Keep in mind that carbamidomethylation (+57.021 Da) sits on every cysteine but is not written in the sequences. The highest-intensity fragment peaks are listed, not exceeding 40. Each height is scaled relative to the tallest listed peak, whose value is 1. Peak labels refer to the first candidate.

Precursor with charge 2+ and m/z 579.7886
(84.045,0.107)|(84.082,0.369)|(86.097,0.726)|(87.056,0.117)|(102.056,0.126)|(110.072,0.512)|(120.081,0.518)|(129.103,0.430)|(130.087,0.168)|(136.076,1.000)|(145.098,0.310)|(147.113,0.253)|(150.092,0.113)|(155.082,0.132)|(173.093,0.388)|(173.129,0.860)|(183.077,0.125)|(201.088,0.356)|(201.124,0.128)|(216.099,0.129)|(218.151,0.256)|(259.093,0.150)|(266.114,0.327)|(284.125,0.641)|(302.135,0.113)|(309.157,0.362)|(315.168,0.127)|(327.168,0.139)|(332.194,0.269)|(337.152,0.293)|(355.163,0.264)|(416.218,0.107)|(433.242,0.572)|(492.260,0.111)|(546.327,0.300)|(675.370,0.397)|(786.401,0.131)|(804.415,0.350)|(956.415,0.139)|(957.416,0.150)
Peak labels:
147.113 y1 +K
218.151 y2 +A
332.194 y3 +N
433.242 y4 +T
546.327 y5 +I
675.370 y6 +E
804.415 y7 +E
183.077 b2 +(-17.03)-QA
284.125 b3 +T
355.163 b4 +A
129.103 y1-18
130.087 y1-17
201.124 y2-17
315.168 y3-17
416.218 y4-17
786.401 y7-18
266.114 b3-18
337.152 b4-18
84.045 a1
155.082 a2
327.168 a4
145.098 internal AT-28
173.093 internal AT
201.088 internal AE
216.099 internal TN
259.093 internal EE
302.135 internal TAE
84.082 imm K-17
86.097 imm L/I
87.056 imm N
102.056 imm E
Candidates:
  (-17.03)-QATAEEITNAK | 99%
Mods: cyclisation to pyroglutamate on the N-terminus
Molecular formula: C48H79N13O20
Precursor error: +5.4 ppm
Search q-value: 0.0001
Source protein: Exported protein (KsCSTR_28510, A0A2C9CKJ6)
Protein positions: 36-46
Observed mass: 1157.563 Da
Residues the ladder does not order: Q1-A2

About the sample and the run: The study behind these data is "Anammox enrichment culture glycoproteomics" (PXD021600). Species listed for the study: Candidatus Kuenenia stuttgartensis and Candidatus Brocadia sapporoensis. Recorded for this sample: material: enrichment culture biomass. The protein sample was treated with trypsin for digestion. Recorded with HCD fragmentation (instrument: Q Exactive).